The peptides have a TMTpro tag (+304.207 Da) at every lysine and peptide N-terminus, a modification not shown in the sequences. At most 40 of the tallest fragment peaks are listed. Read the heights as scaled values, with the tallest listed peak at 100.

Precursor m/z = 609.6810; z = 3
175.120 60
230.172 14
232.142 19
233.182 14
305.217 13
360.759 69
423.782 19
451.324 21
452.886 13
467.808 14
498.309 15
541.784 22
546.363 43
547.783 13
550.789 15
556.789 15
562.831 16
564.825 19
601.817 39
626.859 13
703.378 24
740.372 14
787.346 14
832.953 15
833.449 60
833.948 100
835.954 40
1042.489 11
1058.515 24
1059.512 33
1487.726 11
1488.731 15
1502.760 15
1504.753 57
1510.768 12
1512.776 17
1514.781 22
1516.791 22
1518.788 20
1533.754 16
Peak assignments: y1 (175.12) | y6 (703.38) | b3++ (498.31) | b4++ (562.83) | b5++ (626.86) | tag ion (305.22)
Match: EEKEQLSAER [very likely]
Theoretical neutral mass: 1826.0031 Da | Precursor error: +9.9 ppm | Bonds covered: 4 of 9 | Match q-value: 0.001 | Protein: Structural maintenance of chromosomes protein 3 (Smc3, Q9CW03) | Protein positions: 286-295

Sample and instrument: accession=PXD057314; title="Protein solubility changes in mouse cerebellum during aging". The specimen is from Mus musculus. Peptides were produced with trypsin as the protease. Mass spectrometer: Orbitrap Exploris 480. Fragmentation method: HCD.